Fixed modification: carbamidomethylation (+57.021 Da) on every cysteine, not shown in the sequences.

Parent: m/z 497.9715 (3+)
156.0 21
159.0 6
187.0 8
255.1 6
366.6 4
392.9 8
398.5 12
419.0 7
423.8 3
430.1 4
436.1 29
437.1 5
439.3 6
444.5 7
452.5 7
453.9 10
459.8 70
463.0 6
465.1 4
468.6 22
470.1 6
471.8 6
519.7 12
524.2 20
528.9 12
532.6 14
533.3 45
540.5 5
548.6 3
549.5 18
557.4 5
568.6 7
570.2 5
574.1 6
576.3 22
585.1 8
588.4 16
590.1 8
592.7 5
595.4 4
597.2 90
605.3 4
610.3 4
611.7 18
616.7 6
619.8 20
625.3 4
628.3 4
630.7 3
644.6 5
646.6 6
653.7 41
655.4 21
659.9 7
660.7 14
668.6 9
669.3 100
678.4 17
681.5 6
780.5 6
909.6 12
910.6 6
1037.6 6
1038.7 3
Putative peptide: DALKEVLKRALVH (confidence 0.99)
Mods: none | Formula: C67H118N20O18 | Calculated monoisotopic mass: 1490.8933 Da | Intensity explained: 55% | Species: Schizosaccharomyces pombe | Order taken from the database: L7-K8, A10-L11
Explained peaks: 156.0: y1, 187.0: b2, 255.1: y2, 398.5: y10(3+), 419.0: y7(2+), 436.1: y11(3+), 439.3: y4, 459.8: y12(3+), 468.6: y8(2+), 533.3: y9(2+), 557.4: b5, 595.4: y5, 597.2: y10(2+), 619.8: b11(2+), 653.7: y11(2+), 669.3: b12(2+)

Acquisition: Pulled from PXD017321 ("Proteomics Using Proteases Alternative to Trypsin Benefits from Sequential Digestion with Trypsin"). The origin of the sample is Schizosaccharomyces pombe OY26. Conditions of this sample: strain: oy26; material: whole cell lysate; extract: in-gel digest with AspN. Protease: Asp-N. Spectra were recorded on LTQ Orbitrap Elite using CID fragmentation. Fragment m/z values are accurate only to about 0.5.